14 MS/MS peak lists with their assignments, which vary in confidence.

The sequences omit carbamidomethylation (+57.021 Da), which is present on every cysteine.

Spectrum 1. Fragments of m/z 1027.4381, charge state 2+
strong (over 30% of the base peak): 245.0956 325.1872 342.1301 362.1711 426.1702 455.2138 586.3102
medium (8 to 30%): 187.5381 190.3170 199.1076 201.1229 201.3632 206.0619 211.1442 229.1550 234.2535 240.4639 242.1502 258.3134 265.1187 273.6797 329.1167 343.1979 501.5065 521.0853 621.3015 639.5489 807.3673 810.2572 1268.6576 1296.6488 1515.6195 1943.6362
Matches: {"ASPHEDGLTTEDDFLPM(+15.99)Y": "tentative"}
Observed mass: 2052.862 Da
Fragment assignments:
- 265.1187: y(2)-64
- 329.1167: y(2)
- 362.1711: y(3)-64
- 426.1702: y(3)
- 807.3673: b(8)
- 1515.6195: b(14)

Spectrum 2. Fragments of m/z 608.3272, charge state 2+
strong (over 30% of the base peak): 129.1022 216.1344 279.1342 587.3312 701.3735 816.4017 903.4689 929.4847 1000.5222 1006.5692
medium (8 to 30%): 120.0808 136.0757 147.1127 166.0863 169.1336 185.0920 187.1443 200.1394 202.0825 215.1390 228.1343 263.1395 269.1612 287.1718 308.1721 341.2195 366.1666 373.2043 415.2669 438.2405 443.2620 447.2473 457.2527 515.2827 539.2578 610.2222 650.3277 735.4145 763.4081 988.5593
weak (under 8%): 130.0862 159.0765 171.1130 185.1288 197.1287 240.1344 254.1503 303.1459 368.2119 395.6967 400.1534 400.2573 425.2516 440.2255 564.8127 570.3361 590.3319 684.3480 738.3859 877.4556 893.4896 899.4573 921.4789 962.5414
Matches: {"SKALDNPARPF": "firm"}
PTMs: none
Mass error: -0.8 ppm
Intensity explained: 37%
Bond coverage: 8 of 10
Observed mass: 1214.640 Da
Fragment assignments:
- 120.0808: imm. F
- 166.0863: y(1)
- 216.1344: b(2)
- 263.1395: y(2)
- 269.1612: b(3)-18
- 287.1718: b(3)
- 400.2573: b(4)
- 515.2827: b(5)
- 564.8127: y(10)^2
- 587.3312: y(5)
- 684.3480: y(6)-17
- 701.3735: y(6)
- 816.4017: y(7)
- 929.4847: y(8)
- 1000.5222: y(9)

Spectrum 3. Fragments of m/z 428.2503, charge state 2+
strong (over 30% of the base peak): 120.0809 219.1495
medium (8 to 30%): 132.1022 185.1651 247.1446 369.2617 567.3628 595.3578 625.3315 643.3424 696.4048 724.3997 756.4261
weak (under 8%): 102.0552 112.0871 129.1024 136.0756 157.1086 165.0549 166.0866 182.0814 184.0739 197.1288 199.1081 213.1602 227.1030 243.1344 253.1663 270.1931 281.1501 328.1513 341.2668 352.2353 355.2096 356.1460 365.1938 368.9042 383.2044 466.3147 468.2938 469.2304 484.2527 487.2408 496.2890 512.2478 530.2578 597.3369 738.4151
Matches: {"VLRPEEL": "firm"}
PTMs: none
Mass error: -0.1 ppm
Intensity explained: 45%
Bond coverage: 6 of 6
Observed mass: 854.486 Da
Fragment assignments:
- 102.0552: imm. E
- 112.0871: imm. R-17
- 132.1022: y(1)
- 185.1651: a(2)
- 213.1602: b(2)
- 243.1344: y(2)-18
- 341.2668: a(3)
- 352.2353: b(3)-17
- 356.1460: internal PEE
- 365.1938: internal RPE-18
- 369.2617: b(3)
- 383.2044: internal RPE
- 466.3147: b(4)
- 469.2304: y(4)-18
- 487.2408: y(4)
- 496.2890: internal LRPE
- 512.2478: internal RPEE
- 567.3628: a(5)
- 595.3578: b(5)
- 625.3315: y(5)-18
- 643.3424: y(5)
- 696.4048: a(6)
- 724.3997: b(6)
- 738.4151: y(6)-18
- 756.4261: y(6)

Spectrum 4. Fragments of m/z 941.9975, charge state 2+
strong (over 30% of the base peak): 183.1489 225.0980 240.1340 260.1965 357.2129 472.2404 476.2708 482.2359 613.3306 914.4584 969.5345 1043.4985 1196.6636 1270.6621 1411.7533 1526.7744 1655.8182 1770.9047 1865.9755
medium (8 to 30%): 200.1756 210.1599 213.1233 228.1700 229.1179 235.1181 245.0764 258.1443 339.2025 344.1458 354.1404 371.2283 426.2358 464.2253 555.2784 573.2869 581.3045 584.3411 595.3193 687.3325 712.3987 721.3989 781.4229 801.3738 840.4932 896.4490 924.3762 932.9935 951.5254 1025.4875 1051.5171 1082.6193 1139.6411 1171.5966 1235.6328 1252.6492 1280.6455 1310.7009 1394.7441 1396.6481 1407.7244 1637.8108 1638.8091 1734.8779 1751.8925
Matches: {"KVEDTNGGIEKVHSEKL": "firm"}
PTMs: none
Mass error: +0.4 ppm
Intensity explained: 78%
Bond coverage: 14 of 16
Observed mass: 1881.980 Da
Fragment assignments:
- 200.1756: a(2)
- 210.1599: b(2)-18
- 225.0980: internal HS
- 228.1700: b(2)
- 229.1179: internal VE
- 240.1340: internal EK-18
- 245.0764: internal ED
- 258.1443: internal EK
- 260.1965: y(2)
- 339.2025: b(3)-18
- 344.1458: internal VED
- 354.1404: internal HSE
- 357.2129: b(3)
- 371.2283: y(3)-18
- 472.2404: b(4)
- 476.2708: y(4)
- 482.2359: internal HSEK
- 555.2784: b(5)-18
- 573.2869: b(5)
- 595.3193: y(5)-18
- 613.3306: y(5)
- 687.3325: b(6)
- 712.3987: y(6)
- 801.3738: b(8)
- 840.4932: y(7)
- 896.4490: b(9)-18
- 914.4584: b(9)
- 932.9935: prec-18^2
- 951.5254: y(8)-18
- 969.5345: y(8)
- 1025.4875: b(10)-18
- 1043.4985: b(10)
- 1082.6193: y(9)
- 1139.6411: y(10)
- 1171.5966: b(11)
- 1196.6636: y(11)
- 1252.6492: b(12)-18
- 1270.6621: b(12)
- 1310.7009: y(12)
- 1407.7244: b(13)
- 1411.7533: y(13)
- 1526.7744: y(14)
- 1637.8108: y(15)-18
- 1638.8091: y(15)-17
- 1655.8182: y(15)
- 1734.8779: b(16)-17
- 1751.8925: b(16)

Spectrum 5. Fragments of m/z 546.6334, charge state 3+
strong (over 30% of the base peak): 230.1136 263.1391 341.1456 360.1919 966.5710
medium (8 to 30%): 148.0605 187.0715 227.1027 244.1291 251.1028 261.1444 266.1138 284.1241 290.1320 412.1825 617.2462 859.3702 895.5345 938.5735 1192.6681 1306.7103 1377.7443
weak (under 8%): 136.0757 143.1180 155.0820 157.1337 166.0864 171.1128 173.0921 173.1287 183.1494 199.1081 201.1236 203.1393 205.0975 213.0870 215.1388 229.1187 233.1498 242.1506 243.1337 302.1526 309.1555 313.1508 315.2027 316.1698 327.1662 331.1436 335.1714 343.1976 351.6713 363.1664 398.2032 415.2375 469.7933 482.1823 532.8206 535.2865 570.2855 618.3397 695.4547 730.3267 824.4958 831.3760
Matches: {"RKTPLVEAAPENAIE": "firm"}
PTMs: none
Mass error: -0.0 ppm
Intensity explained: 31%
Bond coverage: 8 of 14
Observed mass: 1636.878 Da
Fragment assignments:
- 148.0605: y(1)
- 233.1498: b(4)-18^2
- 243.1337: y(2)-18
- 261.1444: y(2)
- 341.1456: internal PEN
- 412.1825: internal APEN
- 695.4547: b(6)
- 824.4958: b(7)
- 895.5345: b(8)
- 938.5735: a(9)
- 966.5710: b(9)
- 1192.6681: b(11)
- 1306.7103: b(12)
- 1377.7443: b(13)

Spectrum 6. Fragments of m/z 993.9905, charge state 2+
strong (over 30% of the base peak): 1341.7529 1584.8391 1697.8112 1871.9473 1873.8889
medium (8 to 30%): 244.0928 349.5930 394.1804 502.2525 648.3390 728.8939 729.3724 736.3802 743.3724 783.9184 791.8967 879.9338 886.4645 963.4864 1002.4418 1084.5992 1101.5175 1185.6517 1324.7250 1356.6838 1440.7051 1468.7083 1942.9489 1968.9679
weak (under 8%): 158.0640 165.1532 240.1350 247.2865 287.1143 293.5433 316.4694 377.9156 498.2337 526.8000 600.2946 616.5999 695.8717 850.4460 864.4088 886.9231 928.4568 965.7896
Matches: {"DATDQDRTVVVREPDGTL": "firm"}
PTMs: none
Mass error: +0.5 ppm
Intensity explained: 60%
Bond coverage: 14 of 17
Observed mass: 1985.966 Da
Fragment assignments:
- 244.0928: internal DQ
- 498.2337: internal REPD
- 502.2525: y(5)
- 728.8939: y(13)^2
- 743.3724: b(13)^2
- 783.9184: y(14)-18^2
- 791.8967: b(14)^2
- 850.4460: y(15)^2
- 886.4645: y(8)
- 928.4568: b(17)^2
- 1002.4418: b(9)
- 1084.5992: y(10)
- 1101.5175: b(10)
- 1185.6517: y(11)
- 1324.7250: y(12)-17
- 1341.7529: y(12)
- 1356.6838: b(12)
- 1468.7083: b(13)-17
- 1584.8391: y(14)
- 1697.8112: b(15)
- 1871.9473: y(17)

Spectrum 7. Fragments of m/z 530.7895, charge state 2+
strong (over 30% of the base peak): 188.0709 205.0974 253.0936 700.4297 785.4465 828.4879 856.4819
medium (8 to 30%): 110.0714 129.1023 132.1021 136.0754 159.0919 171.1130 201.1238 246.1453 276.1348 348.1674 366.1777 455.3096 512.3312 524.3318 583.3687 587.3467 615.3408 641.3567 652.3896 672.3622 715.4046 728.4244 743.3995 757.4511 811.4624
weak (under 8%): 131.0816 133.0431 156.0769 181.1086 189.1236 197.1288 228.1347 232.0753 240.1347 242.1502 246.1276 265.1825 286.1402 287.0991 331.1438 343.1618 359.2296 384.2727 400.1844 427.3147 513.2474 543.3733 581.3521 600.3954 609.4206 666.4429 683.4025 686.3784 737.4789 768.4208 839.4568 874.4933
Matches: {"RKVACIGAW": "firm"}
PTMs: only the fixed ones
Mass error: -0.3 ppm
Intensity explained: 47%
Bond coverage: 6 of 8
Observed mass: 1059.564 Da
Fragment assignments:
- 133.0431: imm. C(cam)
- 159.0919: imm. W
- 205.0974: y(1)
- 242.1502: internal IGA
- 276.1348: y(2)
- 331.1438: internal VAC
- 384.2727: b(3)
- 427.3147: a(4)
- 455.3096: b(4)
- 587.3467: a(5)
- 615.3408: b(5)
- 700.4297: a(6)
- 728.4244: b(6)
- 757.4511: a(7)
- 768.4208: b(7)-17
- 785.4465: b(7)
- 828.4879: a(8)
- 839.4568: b(8)-17
- 856.4819: b(8)

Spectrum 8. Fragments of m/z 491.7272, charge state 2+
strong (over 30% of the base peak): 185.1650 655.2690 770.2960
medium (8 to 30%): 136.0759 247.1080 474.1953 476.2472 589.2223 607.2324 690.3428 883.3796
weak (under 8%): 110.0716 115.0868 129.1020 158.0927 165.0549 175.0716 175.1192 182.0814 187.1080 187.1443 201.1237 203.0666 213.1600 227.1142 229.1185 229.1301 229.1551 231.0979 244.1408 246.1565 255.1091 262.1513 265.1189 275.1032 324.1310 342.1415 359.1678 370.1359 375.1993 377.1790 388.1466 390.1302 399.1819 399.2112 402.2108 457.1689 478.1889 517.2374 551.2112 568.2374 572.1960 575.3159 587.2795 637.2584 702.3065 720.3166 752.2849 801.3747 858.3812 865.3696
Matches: {"VIDSRDDY": "firm"}
PTMs: none
Mass error: -0.5 ppm
Intensity explained: 65%
Bond coverage: 5 of 7
Observed mass: 981.440 Da
Fragment assignments:
- 136.0759: imm. Y
- 175.0716: internal DS-28
- 182.0814: y(1)
- 185.1650: a(2)
- 201.1237: internal ID-28
- 203.0666: internal DS
- 213.1600: b(2)
- 229.1185: internal ID
- 244.1408: internal SR
- 359.1678: internal DSR
- 474.1953: internal DSRD
- 551.2112: y(4)-17
- 568.2374: y(4)
- 637.2584: y(5)-18
- 655.2690: y(5)
- 752.2849: y(6)-18
- 770.2960: y(6)
- 801.3747: b(7)
- 865.3696: y(7)-18
- 883.3796: y(7)

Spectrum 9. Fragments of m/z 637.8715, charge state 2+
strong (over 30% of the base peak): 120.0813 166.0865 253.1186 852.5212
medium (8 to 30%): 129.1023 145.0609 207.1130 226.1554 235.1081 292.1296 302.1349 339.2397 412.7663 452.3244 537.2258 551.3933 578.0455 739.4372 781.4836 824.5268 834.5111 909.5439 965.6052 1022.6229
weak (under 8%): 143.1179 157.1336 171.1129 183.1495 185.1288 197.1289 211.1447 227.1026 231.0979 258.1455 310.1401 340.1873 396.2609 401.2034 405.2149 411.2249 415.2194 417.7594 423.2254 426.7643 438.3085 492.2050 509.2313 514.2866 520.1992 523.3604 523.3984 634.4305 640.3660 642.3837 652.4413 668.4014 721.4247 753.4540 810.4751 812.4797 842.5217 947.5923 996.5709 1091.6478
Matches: {"LPKIVTEAIGSF": "firm"}
PTMs: none
Mass error: +0.2 ppm
Intensity explained: 76%
Bond coverage: 10 of 11
Observed mass: 1273.728 Da
Fragment assignments:
- 120.0813: imm. F
- 143.1179: internal IG-28
- 145.0609: internal GS
- 157.1336: internal AI-28
- 166.0865: y(1)
- 171.1129: internal IG
- 183.1495: a(2)
- 185.1288: internal AI
- 211.1447: b(2)
- 226.1554: internal PK
- 231.0979: internal TE
- 235.1081: y(2)-18
- 253.1186: y(2)
- 258.1455: internal IGS
- 292.1296: y(3)-18
- 302.1349: internal TEA
- 310.1401: y(3)
- 339.2397: b(3)
- 401.2034: internal VTEA
- 405.2149: y(4)-18
- 415.2194: internal TEAI
- 417.7594: b(8)-18^2
- 423.2254: y(4)
- 426.7643: b(8)^2
- 438.3085: internal PKIV
- 452.3244: b(4)
- 523.3984: a(5)
- 551.3933: b(5)
- 634.4305: b(6)-18
- 652.4413: b(6)
- 668.4014: internal PKIVTE
- 781.4836: b(7)
- 824.5268: a(8)
- 834.5111: b(8)-18
- 852.5212: b(8)
- 947.5923: b(9)-18
- 965.6052: b(9)
- 1022.6229: b(10)
- 1091.6478: b(11)-18

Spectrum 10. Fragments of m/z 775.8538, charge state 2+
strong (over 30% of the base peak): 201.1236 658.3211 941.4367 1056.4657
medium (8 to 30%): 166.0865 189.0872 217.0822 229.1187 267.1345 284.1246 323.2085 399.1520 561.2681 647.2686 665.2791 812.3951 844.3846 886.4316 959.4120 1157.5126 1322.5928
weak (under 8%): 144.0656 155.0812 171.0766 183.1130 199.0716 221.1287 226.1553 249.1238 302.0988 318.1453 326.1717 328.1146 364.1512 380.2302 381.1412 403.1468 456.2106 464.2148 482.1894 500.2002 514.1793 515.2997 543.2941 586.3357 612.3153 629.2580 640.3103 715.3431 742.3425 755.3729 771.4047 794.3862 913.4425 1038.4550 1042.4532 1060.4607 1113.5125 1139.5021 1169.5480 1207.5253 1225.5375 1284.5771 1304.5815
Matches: {"DLPPKGYDPGEDTF": "firm"}
PTMs: none
Mass error: -0.4 ppm
Intensity explained: 60%
Bond coverage: 7 of 13
Observed mass: 1549.693 Da
Fragment assignments:
- 166.0865: y(1)
- 201.1236: a(2)
- 229.1187: b(2)
- 249.1238: y(2)-18
- 267.1345: y(2)
- 284.1246: internal PGE
- 302.0988: internal GED
- 323.2085: internal PPK
- 326.1717: b(3)
- 364.1512: y(3)-18
- 380.2302: internal PPKG
- 399.1520: internal DPGE
- 403.1468: internal GEDT
- 464.2148: internal KGYD
- 500.2002: internal PGEDT
- 543.2941: internal PPKGY
- 561.2681: internal PKGYD
- 647.2686: y(6)-18
- 658.3211: internal PPKGYD
- 665.2791: y(6)
- 771.4047: b(7)
- 886.4316: b(8)
- 1169.5480: b(11)
- 1207.5253: y(11)-18
- 1225.5375: y(11)
- 1284.5771: b(12)
- 1304.5815: y(12)-18
- 1322.5928: y(12)

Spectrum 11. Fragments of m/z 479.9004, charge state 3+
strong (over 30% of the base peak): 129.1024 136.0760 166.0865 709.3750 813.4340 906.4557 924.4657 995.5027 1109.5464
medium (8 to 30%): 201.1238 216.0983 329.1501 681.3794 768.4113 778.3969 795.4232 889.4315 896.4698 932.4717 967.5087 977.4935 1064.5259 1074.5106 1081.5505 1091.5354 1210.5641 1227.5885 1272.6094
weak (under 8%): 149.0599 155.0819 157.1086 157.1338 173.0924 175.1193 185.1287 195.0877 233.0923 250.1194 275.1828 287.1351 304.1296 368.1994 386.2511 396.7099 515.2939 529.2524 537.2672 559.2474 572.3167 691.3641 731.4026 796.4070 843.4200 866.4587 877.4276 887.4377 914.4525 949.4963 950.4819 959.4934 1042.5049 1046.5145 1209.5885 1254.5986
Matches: {"RTKEGHSQANYF": "firm"}
PTMs: none
Mass error: -0.2 ppm
Intensity explained: 69%
Bond coverage: 9 of 11
Observed mass: 1436.679 Da
Fragment assignments:
- 136.0760: imm. Y
- 166.0865: y(1)
- 195.0877: internal GH
- 216.0983: internal SQ
- 287.1351: internal SQA
- 329.1501: y(2)
- 386.2511: b(3)
- 515.2939: b(4)
- 572.3167: b(5)
- 681.3794: a(6)
- 691.3641: b(6)-18
- 709.3750: b(6)
- 768.4113: a(7)
- 778.3969: b(7)-18
- 796.4070: b(7)
- 896.4698: a(8)
- 906.4557: b(8)-18
- 924.4657: b(8)
- 967.5087: a(9)
- 977.4935: b(9)-18
- 995.5027: b(9)
- 1081.5505: a(10)
- 1091.5354: b(10)-18
- 1109.5464: b(10)
- 1254.5986: b(11)-18
- 1272.6094: b(11)

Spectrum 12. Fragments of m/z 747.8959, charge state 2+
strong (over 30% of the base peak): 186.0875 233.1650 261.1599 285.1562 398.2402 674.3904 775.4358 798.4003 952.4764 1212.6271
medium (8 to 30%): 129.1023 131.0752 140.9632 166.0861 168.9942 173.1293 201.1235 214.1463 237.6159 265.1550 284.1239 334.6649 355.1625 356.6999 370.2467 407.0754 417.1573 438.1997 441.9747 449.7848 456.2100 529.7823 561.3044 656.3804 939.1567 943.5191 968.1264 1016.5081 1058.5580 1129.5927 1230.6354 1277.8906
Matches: {"LFGDKITPADATVF": "firm"}
PTMs: none
Mass error: +0.4 ppm
Intensity explained: 45%
Bond coverage: 9 of 13
Observed mass: 1493.777 Da
Fragment assignments:
- 166.0861: y(1)
- 233.1650: a(2)
- 261.1599: b(2)
- 265.1550: y(2)
- 284.1239: internal PAD
- 355.1625: internal PADA
- 456.2100: internal PADAT
- 529.7823: b(10)^2
- 561.3044: b(5)
- 656.3804: b(6)-18
- 674.3904: b(6)
- 775.4358: b(7)
- 943.5191: b(9)
- 1058.5580: b(10)
- 1129.5927: b(11)
- 1212.6271: b(12)-18
- 1230.6354: b(12)

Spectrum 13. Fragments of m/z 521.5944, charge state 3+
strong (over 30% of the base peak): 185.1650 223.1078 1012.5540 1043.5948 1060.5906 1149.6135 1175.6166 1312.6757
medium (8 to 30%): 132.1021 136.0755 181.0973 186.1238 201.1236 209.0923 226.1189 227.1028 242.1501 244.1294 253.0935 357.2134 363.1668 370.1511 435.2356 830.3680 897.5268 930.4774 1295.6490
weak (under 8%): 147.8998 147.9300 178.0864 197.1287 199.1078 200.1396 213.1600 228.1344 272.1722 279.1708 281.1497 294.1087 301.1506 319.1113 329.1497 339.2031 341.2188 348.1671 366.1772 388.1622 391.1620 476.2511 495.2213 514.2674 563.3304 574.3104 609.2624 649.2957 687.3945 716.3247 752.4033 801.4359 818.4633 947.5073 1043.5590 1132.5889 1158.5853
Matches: {"SYHDIENIRPRY": "firm"}
PTMs: none
Mass error: -1.5 ppm
Intensity explained: 48%
Bond coverage: 6 of 11
Observed mass: 1561.761 Da
Fragment assignments:
- 136.0755: imm. Y
- 200.1396: internal NI-28
- 223.1078: a(2)
- 228.1344: internal NI
- 253.0935: internal HD
- 366.1772: internal HDI
- 370.1511: b(3)-18
- 388.1622: b(3)
- 435.2356: y(3)
- 495.2213: internal HDIE
- 574.3104: y(4)-17
- 687.3945: y(5)-17
- 801.4359: y(6)-17
- 818.4633: y(6)
- 930.4774: y(7)-17
- 947.5073: y(7)
- 1043.5590: y(8)-17
- 1060.5906: y(8)
- 1158.5853: y(9)-17
- 1175.6166: y(9)
- 1295.6490: y(10)-17
- 1312.6757: y(10)

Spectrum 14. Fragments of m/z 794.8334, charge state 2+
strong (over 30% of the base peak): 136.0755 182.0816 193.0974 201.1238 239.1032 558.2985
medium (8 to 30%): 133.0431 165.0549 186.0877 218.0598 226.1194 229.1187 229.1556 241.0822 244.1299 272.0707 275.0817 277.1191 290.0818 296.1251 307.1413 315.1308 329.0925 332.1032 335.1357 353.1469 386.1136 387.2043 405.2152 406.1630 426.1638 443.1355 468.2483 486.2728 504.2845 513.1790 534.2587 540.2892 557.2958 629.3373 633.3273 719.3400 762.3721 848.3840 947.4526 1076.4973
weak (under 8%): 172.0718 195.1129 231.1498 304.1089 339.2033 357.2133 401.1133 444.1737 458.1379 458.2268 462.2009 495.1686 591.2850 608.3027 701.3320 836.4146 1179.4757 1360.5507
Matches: {"DIKFEEGQECGGGY": "firm"}
PTMs: only the fixed ones
Mass error: +0.7 ppm
Intensity explained: 67%
Bond coverage: 11 of 13
Observed mass: 1587.652 Da
Fragment assignments:
- 133.0431: imm. C(cam)
- 136.0755: imm. Y
- 172.0718: internal GGG
- 182.0816: y(1)
- 186.0877: internal GQ
- 201.1238: a(2)
- 218.0598: internal CG
- 229.1187: b(2)
- 239.1032: y(2)
- 272.0707: internal EC-18
- 275.0817: internal CGG
- 277.1191: internal FE
- 290.0818: internal EC
- 296.1251: y(3)
- 315.1308: internal EGQ
- 332.1032: internal CGGG
- 335.1357: y(4)-18
- 339.2033: b(3)-18
- 353.1469: y(4)
- 357.2133: b(3)
- 387.2043: internal KFE-18
- 405.2152: internal KFE
- 406.1630: internal FEE
- 444.1737: internal EEGQ
- 486.2728: b(4)-18
- 504.2845: b(4)
- 513.1790: y(5)
- 534.2587: internal KFEE
- 633.3273: b(5)
- 762.3721: b(6)
- 947.4526: b(8)
- 1076.4973: b(9)
- 1360.5507: y(12)

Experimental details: Origin (species): Caenorhabditis elegans. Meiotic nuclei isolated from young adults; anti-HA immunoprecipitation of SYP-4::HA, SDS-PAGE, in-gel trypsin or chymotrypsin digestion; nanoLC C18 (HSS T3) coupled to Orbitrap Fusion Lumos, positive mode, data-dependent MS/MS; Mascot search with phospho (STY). enzyme=chymotrypsin.